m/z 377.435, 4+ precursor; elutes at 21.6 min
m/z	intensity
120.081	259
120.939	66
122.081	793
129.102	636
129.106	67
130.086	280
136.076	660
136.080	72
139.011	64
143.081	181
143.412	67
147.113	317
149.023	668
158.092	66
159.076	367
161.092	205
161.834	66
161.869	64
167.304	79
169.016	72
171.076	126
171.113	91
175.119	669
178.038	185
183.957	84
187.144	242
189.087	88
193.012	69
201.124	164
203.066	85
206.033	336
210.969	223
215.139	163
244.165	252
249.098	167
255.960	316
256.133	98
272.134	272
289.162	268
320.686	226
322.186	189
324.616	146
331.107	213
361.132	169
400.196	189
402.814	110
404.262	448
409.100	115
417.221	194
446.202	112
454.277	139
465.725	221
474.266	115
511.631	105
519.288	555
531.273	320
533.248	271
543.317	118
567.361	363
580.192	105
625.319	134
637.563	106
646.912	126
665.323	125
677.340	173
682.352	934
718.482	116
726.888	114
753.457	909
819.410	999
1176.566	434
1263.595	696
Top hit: AATSDLEHYDKTR (confidence 99%)
Mods: none | Chemical formula: C63H99N19O24 | Backbone bonds with an ion: 9 of 12 | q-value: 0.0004 | Protein match: Nucleobindin-2 (NUCB2, P80303) | Residues: 161-173
Peak labels:
- 175.119: y1
- 404.262: y3
- 519.288: y4
- 682.352: y5
- 819.410: y6
- 531.273: y8(2+)
- 1176.566: y9
- 1263.595: y10
- 143.081: b2
- 158.092: y1-NH3
- 665.323: y5-NH3
- 465.725: y7-H2O(2+)
- 136.076: Imm-Y

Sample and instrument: The biological material was derived from Homo sapiens. Sample details: strain: primary fibroblasts; material: cells; genotype: doxycycline-inducible PRSS35-BirA-HA; treatment: doxycycline + biotin; dose: 20 ng/ml doxycycline, 50 uM biotin; time: 16 h pre-treatment then 24 h with biotin; extract: streptavidin pull-down of biotinylated proteins. Peptides were produced with trypsin as the protease. Acquisition instrument: Q Exactive HF.